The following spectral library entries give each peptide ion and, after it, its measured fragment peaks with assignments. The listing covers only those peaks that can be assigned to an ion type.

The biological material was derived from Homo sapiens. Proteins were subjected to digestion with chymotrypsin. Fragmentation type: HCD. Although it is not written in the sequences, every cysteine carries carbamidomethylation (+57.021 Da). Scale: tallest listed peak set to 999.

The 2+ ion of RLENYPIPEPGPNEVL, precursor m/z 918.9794
199.108:16 = PE-28 internal; 212.103:23 = PN internal;
227.103:36 = PE internal; 231.171:27 = y2;
269.125:17 = GPN internal; 341.146:66 = PNE internal;
342.203:18 = y3-18; 366.178:63 = PGPN internal;
398.168:17 = GPNE internal; 399.236:20 = b3;
440.215:57 = PNEV internal; 495.221:237 = PGPNE internal;
513.279:54 = b4; 571.310:65 = y5;
592.274:20 = PEPGPN internal; 594.290:150 = PGPNEV internal;
648.348:73 = a5; 676.343:183 = b5;
707.374:29 = y7-18; 708.360:27 = y7-17;
725.385:770 = y7; 773.396:29 = b6;
795.392:15 = b14-17^2; 803.899:54 = b14^2;
844.926:20 = b15-17^2; 853.433:20 = b15^2;
853.934:26 = b15^2 M+1; 858.485:340 = a7;
869.454:24 = b7-17; 886.480:999 = b7;
933.469:32 = y9-18; 951.481:342 = y9;
983.534:39 = b8; 1084.582:162 = a9;
1095.549:29 = b9-17; 1112.577:999 = b9;
1161.618:50 = y11; 1209.629:29 = b10;
1266.651:125 = b11; 1477.747:20 = b13;
1478.751:22 = b13 M+1; 1606.788:35 = b14
Confidence in the match: high

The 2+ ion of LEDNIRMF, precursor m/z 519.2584
102.055:55 = imm E; 104.053:27 = imm M;
120.081:99 = imm F; 166.087:66 = y1;
215.139:452 = a2; 230.078:21 = DN internal;
243.134:236 = b2; 245.077:17 = ED internal;
297.127:25 = y2; 343.163:13 = DNI internal;
358.162:32 = b3; 359.121:14 = EDN internal;
371.196:19 = b6^2; 436.203:19 = y3-17;
453.229:129 = y3; 472.205:19 = b4;
499.264:36 = DNIR internal; 566.313:76 = y4;
680.357:251 = y5; 741.391:41 = b6;
777.367:16 = y6-18; 778.357:34 = y6-17;
795.384:999 = y6; 844.436:13 = a7;
872.433:14 = b7; 906.415:92 = y7-18;
924.426:461 = y7
Confidence in the match: high

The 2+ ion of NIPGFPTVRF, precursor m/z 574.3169
120.081:85 = imm F; 127.087:13 = PG-28 internal;
155.082:195 = PG internal; 166.087:21 = y1;
200.140:589 = a2; 228.135:95 = b2;
302.151:170 = PGF internal; 310.182:38 = y5^2;
322.188:12 = y2; 383.717:48 = y6^2;
460.754:512 = y8^2; 522.305:30 = y4;
602.331:17 = y5-17; 619.357:575 = y5;
766.425:100 = y6; 823.447:216 = y7;
903.474:31 = y8-17; 920.499:999 = y8
Confidence in the match: high

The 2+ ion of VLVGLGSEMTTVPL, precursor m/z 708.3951
132.102:17 = y1; 185.165:34 = a2;
201.124:25 = TV internal; 213.160:51 = b2;
229.155:999 = y2; 369.250:13 = b4;
454.340:11 = a5; 482.335:19 = b5;
737.421:22 = b8-18; 755.432:32 = b8;
868.462:16 = b9-18; 886.473:42 = b9;
969.510:21 = b10-18; 987.519:11 = b10;
1070.558:53 = b11-18; 1088.570:12 = b11;
1169.626:17 = b12-18
Confidence in the match: high